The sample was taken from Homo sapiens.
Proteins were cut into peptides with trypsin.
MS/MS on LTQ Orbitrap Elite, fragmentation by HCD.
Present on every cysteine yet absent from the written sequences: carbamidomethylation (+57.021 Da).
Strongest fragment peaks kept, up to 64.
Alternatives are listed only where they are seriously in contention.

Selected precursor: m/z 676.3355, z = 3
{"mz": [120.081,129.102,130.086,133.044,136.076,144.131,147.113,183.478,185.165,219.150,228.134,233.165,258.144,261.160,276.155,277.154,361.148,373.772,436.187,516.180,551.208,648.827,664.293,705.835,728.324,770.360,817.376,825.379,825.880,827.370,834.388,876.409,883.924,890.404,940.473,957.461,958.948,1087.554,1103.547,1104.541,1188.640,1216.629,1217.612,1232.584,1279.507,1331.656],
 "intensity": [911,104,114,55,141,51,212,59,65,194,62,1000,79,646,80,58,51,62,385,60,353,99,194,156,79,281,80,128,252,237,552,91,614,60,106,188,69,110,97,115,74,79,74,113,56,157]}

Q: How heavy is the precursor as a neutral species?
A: The neutral mass is 2025.985 Da, from (m/z − 1.00728) × 3.

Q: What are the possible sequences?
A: LFVQEDRAQLYIDCEK
Assignment confidence: near certain

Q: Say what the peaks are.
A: 120.081 [imm. F]; 129.102 [y1-H2O]; 130.086 [y1-NH3]; 133.044 [imm. C(cam)]; 136.076 [imm. Y]; 147.113 [y1]; 228.134 [int VQ]; 233.165 [a2]; 258.144 [y2-H2O]; 261.160 [b2]; 276.155 [y2]; 277.154 [int LY]; 436.187 [y3]; 551.208 [y4]; 664.293 [y5]; 705.835 [y11^2+]; 770.360 [y12^2+]; 825.379 [y13-H2O^2+]; 825.880 [y13-NH3^2+]; 827.370 [y6]; 834.388 [y13^2+]; 876.409 [b14^2+]; 883.924 [y14^2+]; 957.461 [y15^2+]; 1087.554 [b9]

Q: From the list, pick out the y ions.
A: y1, y2, y3, y4, y5, y6, y11, y12, y13, y14 and y15.

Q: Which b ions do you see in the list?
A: b2, b9 and b14.